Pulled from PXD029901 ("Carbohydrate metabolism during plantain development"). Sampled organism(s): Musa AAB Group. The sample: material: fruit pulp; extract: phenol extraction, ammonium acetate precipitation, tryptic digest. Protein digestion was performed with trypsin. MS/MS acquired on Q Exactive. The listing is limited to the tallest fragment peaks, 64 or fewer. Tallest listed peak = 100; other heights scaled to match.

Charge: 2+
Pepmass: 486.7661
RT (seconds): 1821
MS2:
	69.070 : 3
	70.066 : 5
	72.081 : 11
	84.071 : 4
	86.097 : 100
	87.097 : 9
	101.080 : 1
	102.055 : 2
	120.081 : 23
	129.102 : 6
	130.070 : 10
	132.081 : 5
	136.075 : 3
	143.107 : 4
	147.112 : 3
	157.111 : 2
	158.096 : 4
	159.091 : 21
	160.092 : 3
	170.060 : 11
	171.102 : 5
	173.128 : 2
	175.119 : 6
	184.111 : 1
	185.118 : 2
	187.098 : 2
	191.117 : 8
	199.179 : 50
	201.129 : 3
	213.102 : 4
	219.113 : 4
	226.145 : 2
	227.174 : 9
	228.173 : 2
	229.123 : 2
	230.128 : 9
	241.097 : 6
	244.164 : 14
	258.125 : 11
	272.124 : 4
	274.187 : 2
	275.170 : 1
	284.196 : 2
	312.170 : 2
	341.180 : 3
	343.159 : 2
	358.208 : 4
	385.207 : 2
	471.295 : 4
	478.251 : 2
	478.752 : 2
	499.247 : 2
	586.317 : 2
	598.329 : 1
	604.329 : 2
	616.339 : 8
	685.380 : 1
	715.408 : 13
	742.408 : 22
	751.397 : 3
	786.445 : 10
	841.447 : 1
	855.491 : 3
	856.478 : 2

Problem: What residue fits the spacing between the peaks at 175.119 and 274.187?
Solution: Observed difference: 99.068. Matching residue: valine (V). Residue mass: 99.068.

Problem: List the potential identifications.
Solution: {"WAVENVVR": "confident, 99%"}

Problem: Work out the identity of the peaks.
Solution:
72.081  immonium V
102.055  immonium E
159.091  immonium W
175.119  y1
230.128  a2
258.125  b2
274.187  y2
343.159  VEN internal
358.208  y6++
478.251  parent-NH3++
478.752  parent-NH3++ iso1
598.329  y5-H2O
616.339  y5
715.408  y6
786.445  y7

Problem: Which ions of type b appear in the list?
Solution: b2.

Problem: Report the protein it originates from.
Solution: (wild Malaysian banana) hypothetical protein (GSMUA_12120.1, A0A8D7FQ70, Musa acuminata), residues 23 to 30 (not unique: other genes encoding it, 2).

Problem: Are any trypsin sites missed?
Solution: It has none.